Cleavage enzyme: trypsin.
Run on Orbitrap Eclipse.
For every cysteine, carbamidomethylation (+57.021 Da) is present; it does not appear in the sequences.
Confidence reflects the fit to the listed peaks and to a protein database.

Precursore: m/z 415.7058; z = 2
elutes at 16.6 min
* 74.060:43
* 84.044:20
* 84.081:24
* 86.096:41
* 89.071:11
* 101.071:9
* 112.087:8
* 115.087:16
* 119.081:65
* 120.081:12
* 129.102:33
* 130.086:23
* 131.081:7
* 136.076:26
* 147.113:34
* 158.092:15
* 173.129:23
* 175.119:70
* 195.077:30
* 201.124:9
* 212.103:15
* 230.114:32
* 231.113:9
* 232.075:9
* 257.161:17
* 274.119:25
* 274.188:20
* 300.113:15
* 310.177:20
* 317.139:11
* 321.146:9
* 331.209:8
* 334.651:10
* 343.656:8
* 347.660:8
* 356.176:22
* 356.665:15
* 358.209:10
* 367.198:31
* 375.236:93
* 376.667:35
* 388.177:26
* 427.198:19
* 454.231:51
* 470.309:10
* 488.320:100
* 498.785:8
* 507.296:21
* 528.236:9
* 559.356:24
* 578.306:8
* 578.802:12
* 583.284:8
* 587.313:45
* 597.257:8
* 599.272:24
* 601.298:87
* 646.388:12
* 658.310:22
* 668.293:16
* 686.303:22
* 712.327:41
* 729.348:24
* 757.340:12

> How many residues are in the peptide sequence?
Length: 7 residues.

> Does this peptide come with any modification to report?
None to report.

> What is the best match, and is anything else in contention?
TQFSGYK
Chance of being right: 99%

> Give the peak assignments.
601.298: y5+; 454.231: y4+; 74.060: a1+; 712.327: y6-NH3+; 147.113: y1+; 129.102: y1-H2O+; 230.114: b2+; 367.198: y3+; 136.076: Imm-Y; 84.081: Imm-K-NH3; 130.086: y1-NH3+; 356.176: y6-H2O++; 310.177: y2+; 84.044: Imm-Q-NH3; 212.103: b2-H2O+; 356.665: y6-NH3++; 120.081: Imm-F; 101.071: Imm-Q; 583.284: y5-H2O+
Looks chimeric with: ACRPNSALTVR (3+, m/z 415.56): 175.119: y1+; 232.075: b2+; 274.188: y2+; 375.236: y3+; 388.177: b3+; 488.320: y4+; 559.356: y5+; 599.272: b5+; 646.388: y6+; 686.303: b6+; 757.340: b7+